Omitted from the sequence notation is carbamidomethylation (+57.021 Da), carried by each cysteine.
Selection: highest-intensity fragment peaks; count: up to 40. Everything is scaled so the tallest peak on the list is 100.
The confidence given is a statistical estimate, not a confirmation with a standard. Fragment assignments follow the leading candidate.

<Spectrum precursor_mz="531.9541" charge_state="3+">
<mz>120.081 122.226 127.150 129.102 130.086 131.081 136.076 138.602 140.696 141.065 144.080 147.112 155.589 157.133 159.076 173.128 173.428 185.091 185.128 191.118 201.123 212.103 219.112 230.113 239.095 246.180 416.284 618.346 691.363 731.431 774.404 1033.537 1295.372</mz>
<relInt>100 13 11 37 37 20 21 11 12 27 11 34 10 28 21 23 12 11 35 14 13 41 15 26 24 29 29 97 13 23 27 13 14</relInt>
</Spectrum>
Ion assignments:
| m/z | ion |
|---|---|
| 147.11 | y1 +K |
| 246.18 | y2 +V |
| 173.13 | y3^2 +V |
| 416.28 | y4 +A |
| 618.35 | y6 +SD |
| 731.43 | y7 +I |
| 1033.54 | y11 |
| 159.08 | b2 +GT |
| 230.11 | b3 +A |
| 129.10 | y1-H2O |
| 130.09 | y1-NH3 |
| 141.07 | b2-H2O |
| 212.10 | b3-H2O |
| 131.08 | a2 |
| 157.13 | internal AI-CO |
| 185.13 | internal AI |
| 191.12 | internal AF-CO |
| 201.12 | internal SI |
| 219.11 | internal AF |
| 120.08 | imm. F |
Proposed sequence: GTAIAFAGSSISDAVVK
Confidence: almost certain
Mods: none
Calculated monoisotopic mass: 1592.8410 Da
Mass error: -0.3 ppm
Intensity explained: 78%
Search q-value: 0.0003
Protein match: Alpha-2-macroglobulin family protein (SAMN05444388_103406, A0A1M5LCA2)
Location: 720-736
Taxon: Flavobacterium johnsoniae
Precursor neutral mass: 1592.840 Da
Order taken from the database: G1-T2, I4-F6, A7-S10, S12-D13

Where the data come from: Derived from Flavobacterium johnsoniae. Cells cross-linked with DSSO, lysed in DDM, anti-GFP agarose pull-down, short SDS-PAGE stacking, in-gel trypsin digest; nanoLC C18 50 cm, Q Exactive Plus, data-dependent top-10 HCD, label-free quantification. The sample: strain: CJ1827 (streptomycin-resistant derivative of ATCC 17061); material: cell lysate; medium: Casitone Yeast Extract (CYE); extract: anti-GFP co-immunoprecipitation after DSSO cross-linking. Protein cleavage by trypsin. Data acquired on Q Exactive Plus. Where isotope peaks gave a fragment's charge, it was converted to its singly charged m/z.